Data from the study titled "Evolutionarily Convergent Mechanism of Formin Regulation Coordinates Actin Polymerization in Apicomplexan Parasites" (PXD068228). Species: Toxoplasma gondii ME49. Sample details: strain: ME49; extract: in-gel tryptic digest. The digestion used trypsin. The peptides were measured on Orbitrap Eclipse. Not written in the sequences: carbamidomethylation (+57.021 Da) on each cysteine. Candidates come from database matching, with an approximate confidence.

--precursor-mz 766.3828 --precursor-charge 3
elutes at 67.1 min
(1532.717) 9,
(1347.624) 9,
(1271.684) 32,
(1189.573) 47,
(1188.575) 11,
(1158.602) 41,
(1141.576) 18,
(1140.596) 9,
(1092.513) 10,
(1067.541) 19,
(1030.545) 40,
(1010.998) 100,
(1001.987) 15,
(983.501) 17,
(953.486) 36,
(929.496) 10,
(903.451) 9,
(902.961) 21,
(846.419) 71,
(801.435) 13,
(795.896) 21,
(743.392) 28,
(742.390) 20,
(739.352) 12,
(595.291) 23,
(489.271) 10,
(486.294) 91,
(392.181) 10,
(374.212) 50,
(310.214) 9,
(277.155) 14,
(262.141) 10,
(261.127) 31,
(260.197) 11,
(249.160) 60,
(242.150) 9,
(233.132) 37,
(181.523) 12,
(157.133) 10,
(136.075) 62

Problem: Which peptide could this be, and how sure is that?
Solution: YLDTLTIQRPEDEAYVQDK (confidence 0.99)

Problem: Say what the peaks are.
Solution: {"immonium Y": 136.075, "IQ internal": 242.150, "a2": 249.160, "y2": 262.141, "b2": 277.155, "b3": 392.181, "y4": 489.271, "y12^2": 739.352, "y13^2": 795.896, "y14^2": 846.419, "y15^2": 902.961, "y16^2": 953.486, "y17-H2O^2": 1001.987, "y17^2": 1010.998, "y18^2": 1067.541}
Likely interfering peptide: M(ox)LIQTQDSIPEIK/2 at m/z 766.40, with y2 260.197, b2 261.127, b3 374.212, y4 486.294, y7 801.435, y8 929.496, y9 1030.545, y10 1158.602, y11 1271.684